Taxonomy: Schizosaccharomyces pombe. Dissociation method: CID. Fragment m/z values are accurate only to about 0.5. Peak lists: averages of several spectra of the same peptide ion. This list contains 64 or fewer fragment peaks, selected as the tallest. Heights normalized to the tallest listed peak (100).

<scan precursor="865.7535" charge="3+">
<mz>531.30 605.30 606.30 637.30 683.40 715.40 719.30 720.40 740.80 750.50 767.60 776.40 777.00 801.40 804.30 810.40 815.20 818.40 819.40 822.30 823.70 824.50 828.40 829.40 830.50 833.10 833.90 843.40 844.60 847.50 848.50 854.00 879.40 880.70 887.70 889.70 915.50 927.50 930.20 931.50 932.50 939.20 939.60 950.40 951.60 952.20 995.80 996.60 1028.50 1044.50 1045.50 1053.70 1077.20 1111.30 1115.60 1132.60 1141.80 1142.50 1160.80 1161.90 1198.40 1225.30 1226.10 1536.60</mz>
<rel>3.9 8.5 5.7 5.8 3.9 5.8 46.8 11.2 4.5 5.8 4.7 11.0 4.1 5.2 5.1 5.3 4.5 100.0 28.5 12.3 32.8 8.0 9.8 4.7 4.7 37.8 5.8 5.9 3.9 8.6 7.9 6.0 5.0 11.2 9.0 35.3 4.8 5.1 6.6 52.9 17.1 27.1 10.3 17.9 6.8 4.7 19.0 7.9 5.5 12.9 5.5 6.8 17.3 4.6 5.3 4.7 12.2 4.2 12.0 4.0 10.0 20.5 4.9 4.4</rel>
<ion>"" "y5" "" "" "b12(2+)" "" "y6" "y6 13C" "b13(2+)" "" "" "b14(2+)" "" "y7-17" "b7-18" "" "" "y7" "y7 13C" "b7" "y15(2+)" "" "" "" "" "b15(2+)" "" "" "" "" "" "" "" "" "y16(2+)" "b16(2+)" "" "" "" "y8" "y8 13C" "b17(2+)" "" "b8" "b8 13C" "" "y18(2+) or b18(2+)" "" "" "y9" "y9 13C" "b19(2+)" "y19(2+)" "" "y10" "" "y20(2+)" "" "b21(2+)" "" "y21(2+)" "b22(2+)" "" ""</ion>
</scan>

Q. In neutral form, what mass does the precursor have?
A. From (m/z − 1.00728) × 3 we get 2594.239 Da.

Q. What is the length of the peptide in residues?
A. Number of residues: 23.

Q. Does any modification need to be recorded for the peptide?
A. None.

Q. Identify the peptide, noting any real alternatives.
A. AEIEYSEKPGNFDALIVNDDVEK
Assignment confidence: 99%

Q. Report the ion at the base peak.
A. The peak at m/z 818.40 comes from y7, that is, the last 7 residues (VNDDVEK), charge 1+.

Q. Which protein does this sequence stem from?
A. Guanylate kinase (SPBC1198.05, Q9P6I5), residues 168 to 190.

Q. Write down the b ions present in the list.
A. b7, b8, b12, b13, b14, b15, b16, b17, b19, b21 and b22.

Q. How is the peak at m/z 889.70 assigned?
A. It is b16(2+) at m/z 889.70: the first 16 residues (AEIEYSEKPGNFDALI), charge 2+.